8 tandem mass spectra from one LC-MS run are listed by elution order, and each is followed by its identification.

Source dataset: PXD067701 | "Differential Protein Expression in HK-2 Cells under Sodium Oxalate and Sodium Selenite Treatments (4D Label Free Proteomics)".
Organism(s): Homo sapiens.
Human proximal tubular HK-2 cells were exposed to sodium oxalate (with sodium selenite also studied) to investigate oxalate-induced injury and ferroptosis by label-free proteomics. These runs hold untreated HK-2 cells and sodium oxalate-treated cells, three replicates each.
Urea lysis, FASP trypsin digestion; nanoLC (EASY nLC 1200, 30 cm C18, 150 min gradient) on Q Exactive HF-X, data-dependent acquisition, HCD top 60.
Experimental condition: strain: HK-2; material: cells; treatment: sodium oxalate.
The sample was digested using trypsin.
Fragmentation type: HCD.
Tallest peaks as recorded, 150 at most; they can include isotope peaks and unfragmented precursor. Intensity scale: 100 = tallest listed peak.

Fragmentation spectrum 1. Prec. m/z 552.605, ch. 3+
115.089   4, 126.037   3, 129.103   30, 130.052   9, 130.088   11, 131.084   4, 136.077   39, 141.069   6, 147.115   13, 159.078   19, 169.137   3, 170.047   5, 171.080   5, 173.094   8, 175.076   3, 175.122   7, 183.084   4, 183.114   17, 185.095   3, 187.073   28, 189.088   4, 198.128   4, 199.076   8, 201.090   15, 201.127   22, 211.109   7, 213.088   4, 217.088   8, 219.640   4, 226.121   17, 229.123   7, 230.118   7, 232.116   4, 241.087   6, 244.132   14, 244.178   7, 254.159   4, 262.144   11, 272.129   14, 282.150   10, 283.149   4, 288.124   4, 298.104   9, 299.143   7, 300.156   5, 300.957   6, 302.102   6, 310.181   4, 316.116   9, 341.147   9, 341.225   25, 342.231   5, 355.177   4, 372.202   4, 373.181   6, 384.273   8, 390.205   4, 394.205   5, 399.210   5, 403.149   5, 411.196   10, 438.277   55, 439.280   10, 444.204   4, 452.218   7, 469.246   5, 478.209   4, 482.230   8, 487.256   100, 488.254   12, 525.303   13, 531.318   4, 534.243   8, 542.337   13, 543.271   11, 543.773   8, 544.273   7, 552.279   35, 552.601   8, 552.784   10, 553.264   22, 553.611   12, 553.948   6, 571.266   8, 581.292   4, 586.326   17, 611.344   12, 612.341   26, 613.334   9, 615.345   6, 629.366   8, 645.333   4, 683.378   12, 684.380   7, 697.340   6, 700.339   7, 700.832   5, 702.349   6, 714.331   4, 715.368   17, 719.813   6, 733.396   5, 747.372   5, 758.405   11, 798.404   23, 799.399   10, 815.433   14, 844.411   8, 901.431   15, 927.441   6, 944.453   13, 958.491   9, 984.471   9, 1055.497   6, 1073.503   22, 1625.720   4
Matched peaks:
ion	m/z
y1 +K	147.12
y3 +PP	341.23
y4 +P	438.28
y4++	219.64
y5 +S	525.30
y6 +S	612.34
y7 +A	683.38
y8 +D	798.40
y9 +E	927.44
y10 +G	984.47
y11++ +T	543.27
y15++	714.33
b2 +EV	229.12
b3 +A	300.16
b6 +EAA	571.27
y1-H2O	129.10
y1-NH3	130.09
b2-H2O	211.11
b3-H2O	282.15
b4-H2O	411.20
b5-H2O	482.23
a2	201.13
prec+++	552.60
AAT-H2O internal	226.12
AAT internal	244.13
EDA-H2O internal	298.10
GED internal	302.10
EDA internal	316.12
TGED internal	403.15
y3 isotope	342.23
y4 isotope	439.28
y11++ isotope	543.77
y11++ 2nd isotope	544.27
y7 isotope	684.38
Peptide: EVAEAATGEDASSPPPK, very high

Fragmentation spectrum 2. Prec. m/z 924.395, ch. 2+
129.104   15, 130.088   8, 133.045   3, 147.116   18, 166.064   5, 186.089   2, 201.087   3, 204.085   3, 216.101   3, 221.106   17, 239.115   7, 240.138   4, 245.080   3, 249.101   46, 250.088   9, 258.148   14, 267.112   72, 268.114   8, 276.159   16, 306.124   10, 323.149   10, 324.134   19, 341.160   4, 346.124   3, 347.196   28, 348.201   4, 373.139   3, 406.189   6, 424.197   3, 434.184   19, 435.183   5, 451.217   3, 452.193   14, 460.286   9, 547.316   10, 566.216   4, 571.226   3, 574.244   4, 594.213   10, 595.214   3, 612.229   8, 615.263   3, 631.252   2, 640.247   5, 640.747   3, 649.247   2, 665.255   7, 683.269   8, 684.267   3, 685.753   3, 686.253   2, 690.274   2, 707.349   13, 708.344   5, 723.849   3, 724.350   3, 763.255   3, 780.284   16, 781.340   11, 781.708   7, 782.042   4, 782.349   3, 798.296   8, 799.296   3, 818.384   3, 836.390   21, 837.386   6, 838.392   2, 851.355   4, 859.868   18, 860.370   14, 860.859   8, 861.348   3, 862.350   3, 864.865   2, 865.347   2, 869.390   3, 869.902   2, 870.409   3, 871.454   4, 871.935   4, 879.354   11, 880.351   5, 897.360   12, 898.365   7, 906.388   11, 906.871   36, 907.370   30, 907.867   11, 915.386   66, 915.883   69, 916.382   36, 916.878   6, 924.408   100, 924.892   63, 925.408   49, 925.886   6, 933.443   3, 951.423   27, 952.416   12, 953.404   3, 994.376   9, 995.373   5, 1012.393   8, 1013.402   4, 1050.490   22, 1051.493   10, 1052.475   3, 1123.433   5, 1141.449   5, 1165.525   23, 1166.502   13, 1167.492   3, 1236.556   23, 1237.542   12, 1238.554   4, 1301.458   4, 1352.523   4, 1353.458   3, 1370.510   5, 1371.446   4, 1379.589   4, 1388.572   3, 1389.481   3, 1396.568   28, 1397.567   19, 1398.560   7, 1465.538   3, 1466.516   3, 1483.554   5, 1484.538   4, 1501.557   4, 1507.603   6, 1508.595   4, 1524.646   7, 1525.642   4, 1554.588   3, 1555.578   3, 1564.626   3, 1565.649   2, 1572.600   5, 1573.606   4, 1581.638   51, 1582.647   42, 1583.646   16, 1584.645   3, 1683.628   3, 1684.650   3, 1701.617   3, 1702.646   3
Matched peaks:
ion	m/z
y1 +K	147.12
y2 +E	276.16
y3 +A	347.20
y4 +L	460.29
y5 +S	547.32
y6 +C[+57.0215]	707.35
y7 +E	836.39
y8 +D	951.42
y9 +V	1050.49
y10 +D	1165.53
y11 +A	1236.56
y12 +C[+57.0215]	1396.57
y13 +Q	1524.65
y15++ +HG	859.87
b2 +EH	267.11
b3 +G	324.13
b4 +Q	452.19
b5 +C[+57.0215]	612.23
b6 +A	683.27
b7 +D	798.30
b8 +V	897.36
b9 +D	1012.39
b10 +E	1141.45
b10++	571.23
b11 +C[+57.0215]	1301.46
b14 +SLA	1572.60
y1-H2O	129.10
y1-NH3	130.09
y2-H2O	258.15
y7-H2O	818.38
y12-NH3++	690.27
y13-NH3	1507.60
y14-NH3	1564.63
y15-NH3++	851.36
b2-H2O	249.10
b3-H2O	306.12
b4-H2O	434.18
b5-H2O	594.21
b6-H2O	665.26
b7-H2O	780.28
b8-H2O	879.35
b9-H2O	994.38
b10-H2O	1123.43
b12-H2O	1370.51
b12-H2O++	685.75
b13-H2O	1483.55
b13-NH3	1484.54
b14-H2O	1554.59
b15-H2O	1683.63
a2	239.12
a4	424.20
prec-H2O++	915.39
GQ internal	186.09
AE internal	201.09
DE internal	245.08
HGQ internal	323.15
GQC[+57.0215] internal	346.12
C(cam) immonium	133.05
b2 isotope	268.11
y3 isotope	348.20
b4-H2O isotope	435.18
b5-H2O isotope	595.21
b6 isotope	684.27
b12-H2O++ isotope	686.25
b7 isotope	799.30
y7 isotope	837.39
y7 2nd isotope	838.39
y15++ isotope	860.37
b8-H2O isotope	880.35
b8 isotope	898.37
prec-H2O++ isotope	915.88
prec-H2O++ 2nd isotope	916.38
prec-H2O++ 3rd isotope	916.88
b9-H2O isotope	995.37
b9 isotope	1013.40
y9 isotope	1051.49
y12 isotope	1397.57
y12 2nd isotope	1398.56
y13-NH3 isotope	1508.60
y13 isotope	1525.64
b14-H2O isotope	1555.58
b14 isotope	1573.61
Peptide: EHGQC[+57.0215]ADVDEC[+57.0215]SLAEK, very high

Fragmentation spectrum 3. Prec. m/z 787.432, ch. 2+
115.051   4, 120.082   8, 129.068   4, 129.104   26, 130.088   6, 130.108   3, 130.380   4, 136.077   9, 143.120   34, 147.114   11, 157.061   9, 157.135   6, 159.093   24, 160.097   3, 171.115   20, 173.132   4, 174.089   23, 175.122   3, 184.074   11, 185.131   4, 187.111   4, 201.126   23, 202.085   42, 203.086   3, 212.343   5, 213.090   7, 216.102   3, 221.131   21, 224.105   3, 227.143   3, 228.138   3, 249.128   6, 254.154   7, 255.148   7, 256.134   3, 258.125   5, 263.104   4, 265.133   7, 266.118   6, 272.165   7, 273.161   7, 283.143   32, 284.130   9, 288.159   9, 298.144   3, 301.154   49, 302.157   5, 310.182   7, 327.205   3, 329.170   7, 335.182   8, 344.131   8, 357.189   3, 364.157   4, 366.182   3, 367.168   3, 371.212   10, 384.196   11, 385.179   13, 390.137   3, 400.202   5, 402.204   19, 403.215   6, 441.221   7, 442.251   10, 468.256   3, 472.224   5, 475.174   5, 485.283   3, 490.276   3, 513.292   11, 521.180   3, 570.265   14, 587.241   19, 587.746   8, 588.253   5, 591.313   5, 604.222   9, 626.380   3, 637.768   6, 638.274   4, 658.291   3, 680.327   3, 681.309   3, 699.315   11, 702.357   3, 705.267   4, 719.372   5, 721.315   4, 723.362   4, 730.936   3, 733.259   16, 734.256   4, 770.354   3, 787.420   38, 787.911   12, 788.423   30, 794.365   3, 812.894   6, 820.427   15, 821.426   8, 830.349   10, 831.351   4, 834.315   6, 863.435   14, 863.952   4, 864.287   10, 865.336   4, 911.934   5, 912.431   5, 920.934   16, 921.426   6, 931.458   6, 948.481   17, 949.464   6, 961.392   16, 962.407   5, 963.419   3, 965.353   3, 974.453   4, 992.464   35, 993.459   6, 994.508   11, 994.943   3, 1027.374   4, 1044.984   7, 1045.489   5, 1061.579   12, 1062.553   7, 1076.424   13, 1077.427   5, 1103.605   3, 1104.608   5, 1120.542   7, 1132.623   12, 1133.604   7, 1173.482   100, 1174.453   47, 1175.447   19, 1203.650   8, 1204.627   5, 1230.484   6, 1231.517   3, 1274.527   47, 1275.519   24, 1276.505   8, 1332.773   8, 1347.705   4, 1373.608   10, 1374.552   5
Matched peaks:
ion	m/z
y1 +K	147.11
y6	591.31
y7 +Q	719.37
y8 +T	820.43
y9 +Q	948.48
y10 +L	1061.58
y11 +A	1132.62
y12 +A	1203.65
b2 +AI	185.13
b3 +W	371.21
b4 +A	442.25
b5 +A	513.29
b6 +L	626.38
y1-H2O	129.10
y1-NH3	130.09
y2-NH3	201.13
y3-NH3	272.17
y7-NH3	702.36
y8-NH3++	402.20
y9-NH3	931.46
a2	157.14
W immonium	159.09
y1-H2O isotope	130.11
W immonium isotope	160.10
y8 isotope	821.43
Peptide: AIWAALQTQTSNAAK, very high
Apparently also in the isolation window: NSVTPDMMEEMYK, 2+, precursor 787.84. Ions: b2 202.09, b3 301.15, y2 310.18, y3 441.22, y4 570.27, y5 699.32, y6 830.35, y7 961.39, y8 1076.42, y9 1173.48, y10 1274.53

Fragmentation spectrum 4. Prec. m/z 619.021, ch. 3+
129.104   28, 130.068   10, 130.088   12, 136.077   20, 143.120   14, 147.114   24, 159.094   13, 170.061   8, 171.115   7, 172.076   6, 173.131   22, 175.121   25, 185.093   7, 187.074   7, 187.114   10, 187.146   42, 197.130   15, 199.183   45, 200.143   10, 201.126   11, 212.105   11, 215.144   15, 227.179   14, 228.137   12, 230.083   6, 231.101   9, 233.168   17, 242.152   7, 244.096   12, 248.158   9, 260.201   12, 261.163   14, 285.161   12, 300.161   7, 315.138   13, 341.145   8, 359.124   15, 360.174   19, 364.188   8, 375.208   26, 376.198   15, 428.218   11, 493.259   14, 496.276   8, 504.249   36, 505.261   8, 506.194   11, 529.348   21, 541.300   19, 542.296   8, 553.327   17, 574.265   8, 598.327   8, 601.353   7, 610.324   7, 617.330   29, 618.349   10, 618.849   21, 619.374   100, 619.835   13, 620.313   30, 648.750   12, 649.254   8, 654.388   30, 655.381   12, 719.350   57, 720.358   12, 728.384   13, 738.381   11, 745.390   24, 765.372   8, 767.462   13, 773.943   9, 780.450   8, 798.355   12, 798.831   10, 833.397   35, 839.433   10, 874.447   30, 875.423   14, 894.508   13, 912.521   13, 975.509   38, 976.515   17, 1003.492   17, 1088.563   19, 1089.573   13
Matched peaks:
ion	m/z
y1 +R	175.12
y3 +AE	375.21
y4 +E	504.25
y5 +L	617.33
y6 +Q	745.39
y7 +E	874.45
y9 +LT	1088.56
b2 +LL	227.18
b5 +GEQ	541.30
b6 +I	654.39
b7 +I	767.46
y5-H2O++	300.16
y6-H2O++	364.19
a2	199.18
LGEQ internal	428.22
y9 isotope	1089.57
Peptide: LLGEQIILTEQLEAER, very high

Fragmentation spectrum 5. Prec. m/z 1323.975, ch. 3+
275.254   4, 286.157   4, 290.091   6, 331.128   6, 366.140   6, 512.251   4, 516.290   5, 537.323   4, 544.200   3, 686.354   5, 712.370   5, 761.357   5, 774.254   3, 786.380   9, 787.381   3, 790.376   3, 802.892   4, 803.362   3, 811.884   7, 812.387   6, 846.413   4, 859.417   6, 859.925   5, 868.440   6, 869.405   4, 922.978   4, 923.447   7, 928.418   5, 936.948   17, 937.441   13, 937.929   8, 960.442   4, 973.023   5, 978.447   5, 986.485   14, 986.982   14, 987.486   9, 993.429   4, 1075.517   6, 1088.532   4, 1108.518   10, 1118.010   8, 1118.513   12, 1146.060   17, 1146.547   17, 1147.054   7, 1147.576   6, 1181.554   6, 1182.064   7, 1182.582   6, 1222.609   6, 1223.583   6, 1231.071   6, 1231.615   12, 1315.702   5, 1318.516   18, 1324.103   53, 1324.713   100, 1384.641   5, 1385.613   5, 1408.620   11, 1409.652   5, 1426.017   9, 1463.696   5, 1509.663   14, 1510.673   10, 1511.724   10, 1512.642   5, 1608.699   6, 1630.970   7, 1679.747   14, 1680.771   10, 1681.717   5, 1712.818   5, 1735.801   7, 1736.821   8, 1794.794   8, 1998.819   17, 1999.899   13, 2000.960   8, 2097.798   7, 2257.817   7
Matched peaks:
ion	m/z
y6	786.38
y9 +TGM	1075.52
y12 +GEF	1408.62
y13 +T	1509.66
y16 +DAV	1794.79
y20++	1118.01
b2 +ER	286.16
b4 +PE	512.25
b6 +IS	712.37
b10	1108.52
b12 +FE	1384.64
b13++ +H	761.36
b14++ +T	811.88
b15 +I	1735.80
b16++ +H	936.95
b17++ +V	986.49
b19++ +GF	1088.53
b20++ +D	1146.06
b21++ +A	1181.55
b22++ +V	1231.07
b14-NH3++	803.36
b15-H2O++	859.42
b16-NH3++	928.42
y6 isotope	787.38
b14++ isotope	812.39
b15-H2O++ isotope	859.93
b17++ isotope	986.98
b17++ 2nd isotope	987.49
y20++ isotope	1118.51
b21++ isotope	1182.06
y13 isotope	1510.67
Peptide: ERPEISPPSDFEHTIHVGFDAVTGEFTGMPEQWAR, high

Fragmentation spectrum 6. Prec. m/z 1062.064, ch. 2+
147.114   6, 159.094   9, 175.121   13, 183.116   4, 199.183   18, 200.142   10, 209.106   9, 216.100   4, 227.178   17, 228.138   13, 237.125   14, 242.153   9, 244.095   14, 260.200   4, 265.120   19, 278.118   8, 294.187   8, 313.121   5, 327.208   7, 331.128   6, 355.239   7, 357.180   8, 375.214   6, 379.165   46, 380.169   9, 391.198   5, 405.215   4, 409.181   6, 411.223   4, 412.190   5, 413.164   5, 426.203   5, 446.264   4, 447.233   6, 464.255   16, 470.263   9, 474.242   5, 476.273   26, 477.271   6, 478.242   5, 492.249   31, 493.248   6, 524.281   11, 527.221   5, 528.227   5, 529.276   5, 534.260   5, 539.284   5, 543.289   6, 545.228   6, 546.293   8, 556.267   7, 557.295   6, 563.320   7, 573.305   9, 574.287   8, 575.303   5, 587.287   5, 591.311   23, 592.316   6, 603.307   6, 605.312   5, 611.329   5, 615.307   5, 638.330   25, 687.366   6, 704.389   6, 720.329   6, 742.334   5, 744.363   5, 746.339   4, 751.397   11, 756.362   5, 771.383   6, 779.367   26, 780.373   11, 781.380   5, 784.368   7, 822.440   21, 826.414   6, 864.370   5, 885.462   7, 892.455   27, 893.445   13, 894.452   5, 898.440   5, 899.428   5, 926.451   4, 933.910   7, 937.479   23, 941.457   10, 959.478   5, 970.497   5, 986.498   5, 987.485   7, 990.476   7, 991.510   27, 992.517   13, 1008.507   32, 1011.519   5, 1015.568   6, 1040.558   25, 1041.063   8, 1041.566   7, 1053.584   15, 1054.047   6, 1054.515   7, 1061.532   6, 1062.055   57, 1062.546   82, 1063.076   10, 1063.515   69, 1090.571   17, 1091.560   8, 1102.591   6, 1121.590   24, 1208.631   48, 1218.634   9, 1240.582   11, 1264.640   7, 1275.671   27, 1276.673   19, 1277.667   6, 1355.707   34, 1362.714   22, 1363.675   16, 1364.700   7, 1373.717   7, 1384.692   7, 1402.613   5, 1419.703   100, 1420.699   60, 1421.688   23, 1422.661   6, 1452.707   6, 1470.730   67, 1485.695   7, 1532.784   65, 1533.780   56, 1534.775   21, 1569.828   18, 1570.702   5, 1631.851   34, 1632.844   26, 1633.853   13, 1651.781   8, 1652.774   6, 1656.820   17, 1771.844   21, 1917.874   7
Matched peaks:
ion	m/z
y1 +R	175.12
y4 +MGL	476.27
y7 +GMD	779.37
y8 +L	892.46
y9 +V	991.51
y10 +V	1090.57
y11 +Q	1218.63
y12 +G	1275.67
y12++	638.33
y13 +S	1362.71
y14 +G	1419.70
y16 +VL	1631.85
y19++ +YNI	1011.52
b2 +TY	265.12
b3 +N	379.17
b4 +I	492.25
b5 +V	591.31
b6 +L	704.39
b15	1532.78
b4-H2O	474.24
b5-H2O	573.31
b5-NH3	574.29
b6-NH3	687.37
a2	237.13
a4	464.26
a5	563.32
prec++	1062.06
YNI internal	391.20
b3 isotope	380.17
b4 isotope	493.25
b5 isotope	592.32
y7 isotope	780.37
y7 2nd isotope	781.38
y9 isotope	992.52
y12 isotope	1276.67
y12 2nd isotope	1277.67
y14 isotope	1420.70
b15 isotope	1533.78
b15 2nd isotope	1534.78
y16 isotope	1632.84
y16 2nd isotope	1633.85
Peptide: TYNIVLGSGQVVLGMDMGLR, very high

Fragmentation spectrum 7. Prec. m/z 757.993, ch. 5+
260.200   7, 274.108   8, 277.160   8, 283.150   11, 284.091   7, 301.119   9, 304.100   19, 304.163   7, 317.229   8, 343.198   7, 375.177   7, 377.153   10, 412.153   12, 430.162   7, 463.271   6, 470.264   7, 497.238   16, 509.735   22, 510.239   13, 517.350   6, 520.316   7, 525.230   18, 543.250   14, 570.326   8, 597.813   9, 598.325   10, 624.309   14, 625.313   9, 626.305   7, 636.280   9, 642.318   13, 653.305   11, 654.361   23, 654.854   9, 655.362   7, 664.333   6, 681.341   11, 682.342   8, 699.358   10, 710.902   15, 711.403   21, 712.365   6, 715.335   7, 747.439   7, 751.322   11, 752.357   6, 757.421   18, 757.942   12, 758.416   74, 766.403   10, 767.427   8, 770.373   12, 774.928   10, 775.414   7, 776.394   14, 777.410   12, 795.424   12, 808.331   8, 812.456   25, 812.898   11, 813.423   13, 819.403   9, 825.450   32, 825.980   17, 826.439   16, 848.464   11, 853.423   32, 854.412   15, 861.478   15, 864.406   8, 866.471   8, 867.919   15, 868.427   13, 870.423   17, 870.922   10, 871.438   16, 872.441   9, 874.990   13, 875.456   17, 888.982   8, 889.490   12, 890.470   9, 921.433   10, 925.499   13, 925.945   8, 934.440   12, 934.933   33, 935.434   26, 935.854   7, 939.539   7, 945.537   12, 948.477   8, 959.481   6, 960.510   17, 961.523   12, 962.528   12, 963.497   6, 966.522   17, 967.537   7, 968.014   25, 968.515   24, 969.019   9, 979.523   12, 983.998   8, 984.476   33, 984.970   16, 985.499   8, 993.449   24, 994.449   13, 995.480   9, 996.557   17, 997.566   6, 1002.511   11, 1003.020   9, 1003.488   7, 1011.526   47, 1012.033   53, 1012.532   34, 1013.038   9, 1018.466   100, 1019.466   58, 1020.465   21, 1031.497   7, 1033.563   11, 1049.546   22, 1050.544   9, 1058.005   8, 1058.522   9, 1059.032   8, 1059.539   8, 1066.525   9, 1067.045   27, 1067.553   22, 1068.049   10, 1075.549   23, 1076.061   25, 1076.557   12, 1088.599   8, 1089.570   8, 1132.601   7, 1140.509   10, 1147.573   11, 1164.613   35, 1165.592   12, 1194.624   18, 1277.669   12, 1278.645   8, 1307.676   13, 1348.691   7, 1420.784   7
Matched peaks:
ion	m/z
y2 +LK	260.20
y8	848.46
y9 +M	979.52
y11 +NT	1194.62
y11++	597.81
y12 +L	1307.68
y12++	654.36
y13 +L	1420.78
y13++	710.90
y14++ +Q	774.93
y15++ +T	825.45
y16++ +V	874.99
y18++ +GE	968.01
y19++ +S	1011.53
y20++ +Q	1075.55
b4	430.16
b5 +I	543.25
b6 +V	642.32
b8 +GA	770.37
b9 +T	871.44
b11 +IY	1147.57
y14-NH3++	766.40
y16-NH3++	866.47
y19-H2O++	1002.51
y20-NH3++	1067.05
b3-H2O	284.09
b4-H2O	412.15
b5-H2O	525.23
b6-H2O	624.31
b8-H2O	752.36
b9-H2O	853.42
b9-NH3	854.41
a3	274.11
GDQ internal	301.12
b6-H2O isotope	625.31
y13++ isotope	711.40
b9 isotope	872.44
y18++ isotope	968.52
y18++ 2nd isotope	969.02
y19-H2O++ isotope	1003.02
y19++ isotope	1012.03
y19++ 2nd isotope	1012.53
y19++ 3rd isotope	1013.04
y20-NH3++ isotope	1067.55
y20-NH3++ 2nd isotope	1068.05
Peptide: EGDQIVGATIYFDNLQSGEVTQLLNTMGHHTVGLK, high

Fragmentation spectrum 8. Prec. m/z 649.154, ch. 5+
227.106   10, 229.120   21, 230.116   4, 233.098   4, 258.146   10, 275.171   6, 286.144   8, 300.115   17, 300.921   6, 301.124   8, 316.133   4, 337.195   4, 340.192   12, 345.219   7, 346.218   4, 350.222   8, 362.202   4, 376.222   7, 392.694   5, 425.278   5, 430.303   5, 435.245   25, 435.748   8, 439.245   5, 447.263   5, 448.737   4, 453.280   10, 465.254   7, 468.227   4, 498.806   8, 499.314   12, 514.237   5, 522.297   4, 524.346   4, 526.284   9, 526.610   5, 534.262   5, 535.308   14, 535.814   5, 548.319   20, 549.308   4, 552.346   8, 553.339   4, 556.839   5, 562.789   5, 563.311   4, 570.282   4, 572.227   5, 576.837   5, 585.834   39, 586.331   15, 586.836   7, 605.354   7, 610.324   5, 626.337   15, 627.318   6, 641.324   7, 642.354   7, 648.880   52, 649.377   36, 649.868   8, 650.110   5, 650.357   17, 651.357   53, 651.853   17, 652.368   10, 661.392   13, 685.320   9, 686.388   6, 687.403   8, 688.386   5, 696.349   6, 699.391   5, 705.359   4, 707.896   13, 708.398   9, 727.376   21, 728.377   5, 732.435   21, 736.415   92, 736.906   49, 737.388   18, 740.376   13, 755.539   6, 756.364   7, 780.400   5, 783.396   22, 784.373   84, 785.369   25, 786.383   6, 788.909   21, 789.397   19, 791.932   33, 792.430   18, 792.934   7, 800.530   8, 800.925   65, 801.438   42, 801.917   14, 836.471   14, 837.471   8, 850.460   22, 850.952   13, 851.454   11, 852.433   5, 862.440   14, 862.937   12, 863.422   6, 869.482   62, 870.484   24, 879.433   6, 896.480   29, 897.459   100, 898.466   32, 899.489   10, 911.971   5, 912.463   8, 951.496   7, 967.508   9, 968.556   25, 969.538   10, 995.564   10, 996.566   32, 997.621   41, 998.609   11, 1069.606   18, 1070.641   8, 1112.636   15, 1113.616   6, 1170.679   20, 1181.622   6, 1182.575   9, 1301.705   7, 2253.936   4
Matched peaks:
ion	m/z
y4	548.32
y7 +HEH	951.50
y12++	740.38
y13++ +P	788.91
y14++ +F	862.44
y15++ +V	911.97
b5	626.34
b6++ +P	362.20
b7 +L	836.47
b8 +M	967.51
y11-NH3++	696.35
y13-NH3++	780.40
b7 isotope	837.47
y14++ isotope	862.94
Peptide: HFLLDPLMPELLVFPAQTDLHEHPLYR, high